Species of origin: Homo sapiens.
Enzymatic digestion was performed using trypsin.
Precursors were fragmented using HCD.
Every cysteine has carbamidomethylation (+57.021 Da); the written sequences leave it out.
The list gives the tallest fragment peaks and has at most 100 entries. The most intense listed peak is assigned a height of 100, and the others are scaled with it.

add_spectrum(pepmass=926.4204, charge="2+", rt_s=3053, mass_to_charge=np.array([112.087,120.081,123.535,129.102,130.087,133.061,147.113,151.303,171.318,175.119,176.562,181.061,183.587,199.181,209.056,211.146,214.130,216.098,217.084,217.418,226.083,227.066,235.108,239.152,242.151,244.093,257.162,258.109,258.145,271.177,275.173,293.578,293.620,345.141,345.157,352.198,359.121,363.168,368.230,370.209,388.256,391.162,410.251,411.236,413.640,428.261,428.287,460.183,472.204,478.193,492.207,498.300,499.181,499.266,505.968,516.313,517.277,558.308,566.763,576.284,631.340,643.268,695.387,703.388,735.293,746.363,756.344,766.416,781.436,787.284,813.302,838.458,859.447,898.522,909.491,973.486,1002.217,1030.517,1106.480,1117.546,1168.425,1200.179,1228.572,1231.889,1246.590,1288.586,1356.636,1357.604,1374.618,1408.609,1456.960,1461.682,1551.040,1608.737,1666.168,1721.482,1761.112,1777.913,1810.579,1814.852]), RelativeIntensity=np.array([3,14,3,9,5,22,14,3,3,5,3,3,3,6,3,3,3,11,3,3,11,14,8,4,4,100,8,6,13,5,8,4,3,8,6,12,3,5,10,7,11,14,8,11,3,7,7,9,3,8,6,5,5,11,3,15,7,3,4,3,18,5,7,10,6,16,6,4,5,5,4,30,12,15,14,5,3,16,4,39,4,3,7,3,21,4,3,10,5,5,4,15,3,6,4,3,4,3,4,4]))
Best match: DQFSQESGNLDDQLQK
Posterior probability: 0.99
Also possible: none close
Modifications: none
Chemical formula: C76H118N22O32
Calculated monoisotopic mass: 1850.8282 Da
Matched intensity: 58%
Species: Homo sapiens
Precursor neutral mass: 1850.826 Da
Order taken from the database: D1-Q2
Peak identities: F immonium (120.081), y1-H2O+ (129.102), y1-NH3+ (130.087), y1+ (147.113), a2+ (216.098), int(ES) (217.084), b2-H2O+ (226.083), b2-NH3+ (227.066), int(FS) (235.108), int(QL) (242.151), b2+ (244.093), y2-H2O+ (257.162), int(QE) (258.109), y2-NH3+ (258.145), y2+ (275.173), int(SQE) (345.141), int(DDQ) (359.121), a3+ (363.168), int(QLQ) (370.209), y3+ (388.256), b3+ (391.162), b4-H2O+ (460.183), int(LDDQ) (472.204), b4+ (478.193), int(FSQE) (492.207), y4-H2O+ (498.300), y4+ (516.313), y5+ (631.340), b6+ (735.293), y6+ (746.363), y7+ (859.447), y8+ (973.486), y9+ (1030.517), b10+ (1106.480), y10+ (1117.546), y11-H2O+ (1228.572), y11+ (1246.590), y12-H2O+ (1356.636), y13+ (1461.682), y14+ (1608.737)